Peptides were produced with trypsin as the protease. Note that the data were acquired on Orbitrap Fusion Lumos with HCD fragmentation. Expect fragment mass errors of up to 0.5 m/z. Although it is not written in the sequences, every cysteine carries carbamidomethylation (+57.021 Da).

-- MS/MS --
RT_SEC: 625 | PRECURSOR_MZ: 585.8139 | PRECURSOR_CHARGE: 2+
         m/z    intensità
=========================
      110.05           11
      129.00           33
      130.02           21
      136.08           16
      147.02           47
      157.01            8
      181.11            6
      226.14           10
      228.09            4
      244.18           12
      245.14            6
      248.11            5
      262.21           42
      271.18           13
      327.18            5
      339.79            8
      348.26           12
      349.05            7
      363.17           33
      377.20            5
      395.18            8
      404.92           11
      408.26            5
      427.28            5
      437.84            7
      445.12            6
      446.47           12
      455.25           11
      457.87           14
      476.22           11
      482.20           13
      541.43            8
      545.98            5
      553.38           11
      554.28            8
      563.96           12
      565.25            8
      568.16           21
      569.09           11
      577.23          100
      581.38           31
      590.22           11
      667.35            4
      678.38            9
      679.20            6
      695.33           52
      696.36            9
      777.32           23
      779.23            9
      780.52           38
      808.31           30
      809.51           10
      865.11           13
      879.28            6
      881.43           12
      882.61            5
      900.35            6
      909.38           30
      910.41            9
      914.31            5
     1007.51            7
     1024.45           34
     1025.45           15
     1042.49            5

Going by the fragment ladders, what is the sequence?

Converting the precursor at m/z 585.8139 (2+) to neutral mass gives 1169.613 Da.

y series, reading in from the C-terminus, initial value water plus a proton (19.018):
y1 147.02: +128.00 = K/Q
y2 262.21: +115.19 = D
y3 363.17: +100.96 = T
y4 476.22: +113.05 = L/I
y5 590.22: +114.00 = N
y? 900.35: +310.13 = perhaps F + Y, or M(+15.99) + Y (order unknown)
Final y -> MH+: 270.27 = perhaps N + R (order unknown)

b ions in order from the N-terminus, measured from a proton (1.007):
b2 271.18: +270.17 = perhaps N + R (order unknown)
b4 482.20: +211.02 = perhaps N + P (order unknown)
b5 581.38: +99.18 = V
b6 695.33: +113.95 = N
b7 808.31: +112.98 = L/I
b8 909.38: +101.07 = T
b9 1024.45: +115.07 = D
The whole peptide (MH+ - H2O) lies 128.16 above the last b ion, matching K/Q

Together the steps give [270.17 Da][211.02 Da]VNLTD(K/Q), with each open stretch written as its mass. L is written for L/I.

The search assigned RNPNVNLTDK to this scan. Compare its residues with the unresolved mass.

RN weighs 270.144, for the gap of 270.17.
PN weighs 211.096, for the gap of 211.02.
Peptide mass: 1169.615 Da (calculated).

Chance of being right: 0.99
Fragment assignments:
129.00  a1
147.02  y1
244.18  y2-H2O
262.21  y2
271.18  b2
348.26  b6²⁺
363.17  y3
404.92  b7²⁺
455.25  b8²⁺
476.22  y4
482.20  b4
577.23  precursor-H2O²⁺
581.38  b5
590.22  y5
667.35  a6
678.38  b6-NH3
695.33  b6
696.36  b6 isotope
808.31  b7
809.51  b7 isotope
881.43  a8
900.35  y8
909.38  b8
910.41  b8 isotope
1007.51  b9-NH3
1024.45  b9
1025.45  b9 isotope